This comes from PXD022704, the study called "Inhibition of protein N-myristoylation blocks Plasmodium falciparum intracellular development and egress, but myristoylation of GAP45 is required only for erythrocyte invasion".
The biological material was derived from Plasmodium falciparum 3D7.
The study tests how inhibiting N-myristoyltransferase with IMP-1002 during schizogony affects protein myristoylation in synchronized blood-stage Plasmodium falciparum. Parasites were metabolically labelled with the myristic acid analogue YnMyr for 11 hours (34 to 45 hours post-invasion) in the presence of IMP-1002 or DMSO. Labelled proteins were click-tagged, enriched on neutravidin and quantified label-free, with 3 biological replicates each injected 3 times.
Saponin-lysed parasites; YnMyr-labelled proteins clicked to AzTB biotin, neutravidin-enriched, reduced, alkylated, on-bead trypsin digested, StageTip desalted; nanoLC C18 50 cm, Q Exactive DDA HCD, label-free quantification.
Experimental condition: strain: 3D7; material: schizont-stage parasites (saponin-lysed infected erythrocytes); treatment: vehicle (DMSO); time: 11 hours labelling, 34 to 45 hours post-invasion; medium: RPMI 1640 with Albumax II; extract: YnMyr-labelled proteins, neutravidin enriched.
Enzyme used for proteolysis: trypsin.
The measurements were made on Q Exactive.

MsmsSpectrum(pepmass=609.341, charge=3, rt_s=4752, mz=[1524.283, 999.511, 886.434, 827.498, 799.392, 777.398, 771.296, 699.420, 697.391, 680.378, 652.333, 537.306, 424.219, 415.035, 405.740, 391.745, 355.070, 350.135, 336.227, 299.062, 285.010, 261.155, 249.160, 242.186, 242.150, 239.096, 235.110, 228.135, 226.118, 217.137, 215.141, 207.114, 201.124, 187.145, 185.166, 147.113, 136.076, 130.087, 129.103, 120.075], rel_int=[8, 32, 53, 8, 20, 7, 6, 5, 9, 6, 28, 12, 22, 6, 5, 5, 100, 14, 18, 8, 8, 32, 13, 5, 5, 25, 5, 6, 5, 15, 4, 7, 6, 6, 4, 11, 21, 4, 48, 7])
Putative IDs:
1) KLKDTLQLSFDLYNK - 99%
Formula: C84H136N20O25
Cleavages seen: 9 of 14
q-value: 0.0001
Precursor neutral mass: 1825.001 Da
Order not fixed by the main ion series: K1-L2, K3-Q7
Interpreted peaks: {"129.103": "y1-H2O", "130.087": "y1-NH3", "136.076": "imm Y", "147.113": "y1", "187.145": "internal TL-CO", "201.124": "internal LS", "207.114": "internal SF-CO", "215.141": "internal TL", "235.110": "internal SF", "242.150": "internal LQ", "242.186": "b2", "261.155": "y2", "350.135": "internal SFD", "405.740": "b7-NH3^2", "424.219": "y3", "537.306": "y4", "652.333": "y5", "799.392": "y6", "827.498": "b7", "886.434": "y7", "999.511": "y8"}